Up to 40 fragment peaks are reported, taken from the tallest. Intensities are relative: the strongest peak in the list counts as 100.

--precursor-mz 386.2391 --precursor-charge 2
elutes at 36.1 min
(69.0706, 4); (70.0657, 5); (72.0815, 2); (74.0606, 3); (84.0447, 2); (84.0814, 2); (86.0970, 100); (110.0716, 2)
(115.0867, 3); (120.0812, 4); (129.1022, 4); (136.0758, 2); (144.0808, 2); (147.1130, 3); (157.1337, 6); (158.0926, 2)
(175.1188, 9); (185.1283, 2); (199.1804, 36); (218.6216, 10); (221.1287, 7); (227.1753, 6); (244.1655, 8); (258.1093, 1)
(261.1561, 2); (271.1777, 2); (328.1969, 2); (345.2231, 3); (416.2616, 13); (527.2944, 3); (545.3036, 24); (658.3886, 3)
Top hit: IIEAGLR - firm
Precursor mass error: -1.8 ppm
Cleavages seen: 5 of 6
Measured neutral mass: 770.464 Da
Order not shown by the fragments: G5-L6
Annotation: 84.04 = Imm-E-H2O, 86.10 = Imm-L/I, 158.09 = y(1)-NH3, 175.12 = y(1), 199.18 = a(2), 227.18 = b(2), 258.11 = internal EAG, 271.18 = y(2)-NH3, 328.20 = y(3)-NH3, 345.22 = y(3), 416.26 = y(4), 527.29 = y(5)-H2O, 545.30 = y(5), 658.39 = y(6)

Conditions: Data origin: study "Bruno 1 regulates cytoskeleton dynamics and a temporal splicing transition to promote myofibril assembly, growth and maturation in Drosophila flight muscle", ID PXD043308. The sample was prepared from Drosophila melanogaster. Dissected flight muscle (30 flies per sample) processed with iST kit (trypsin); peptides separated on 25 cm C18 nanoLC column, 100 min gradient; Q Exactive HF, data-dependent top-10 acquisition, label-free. Sample conditions: material: flight muscle. Digestion enzyme: trypsin. The instrument was Q Exactive HF, and the fragmentation method was HCD.